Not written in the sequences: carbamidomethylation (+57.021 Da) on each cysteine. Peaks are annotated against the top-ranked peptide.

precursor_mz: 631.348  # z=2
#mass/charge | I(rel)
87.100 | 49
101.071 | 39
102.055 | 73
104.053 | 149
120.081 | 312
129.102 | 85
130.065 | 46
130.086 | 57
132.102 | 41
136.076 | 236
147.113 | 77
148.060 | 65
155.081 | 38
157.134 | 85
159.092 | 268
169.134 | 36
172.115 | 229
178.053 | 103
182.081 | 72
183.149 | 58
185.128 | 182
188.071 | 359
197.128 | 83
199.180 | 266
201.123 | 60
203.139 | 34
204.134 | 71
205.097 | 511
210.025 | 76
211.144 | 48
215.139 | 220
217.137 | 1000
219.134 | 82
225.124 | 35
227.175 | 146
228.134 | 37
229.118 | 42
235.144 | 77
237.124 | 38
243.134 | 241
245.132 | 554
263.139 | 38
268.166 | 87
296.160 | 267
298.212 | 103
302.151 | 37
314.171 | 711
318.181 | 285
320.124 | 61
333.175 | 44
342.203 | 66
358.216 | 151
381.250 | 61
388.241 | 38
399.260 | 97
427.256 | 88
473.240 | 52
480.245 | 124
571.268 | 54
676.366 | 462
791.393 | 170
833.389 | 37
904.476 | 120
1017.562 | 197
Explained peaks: imm. E = 102.055 | imm. M = 104.053 | imm. F = 120.081 | y1-18 = 129.102 | y1-17 = 130.086 | y1 = 147.113 | y2 = 204.134 | a2 = 217.137 | b2 = 245.132 | y3 = 333.175 | internal LLD = 342.203 | b3 = 358.216 | internal PVFE = 473.240 | y4 = 480.245 | y6 = 676.366 | y7 = 791.393 | y8 = 904.476 | y9 = 1017.562
Peptide call: MILLDPVFEGK
Est. probability: 99%
Modified residues: none
Calculated monoisotopic mass: 1260.6788 Da
Intensity explained: 39%
Cleavages seen: 8 of 10
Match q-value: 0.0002
Protein: Uncharacterized protein (PLOB_00018698, A0ABN8NJC1)
Order not shown by the fragments: M1-I2, P6-V7

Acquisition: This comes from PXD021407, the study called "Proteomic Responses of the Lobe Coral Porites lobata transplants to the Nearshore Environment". The analysed material came from Porites lobata. Sample details: material: coral fragment; extract: host S9 post-mitochondrial protein fraction, tryptic digest. Enzymatic digestion was performed using trypsin. Fragment spectra were generated by HCD and measured on Q Exactive.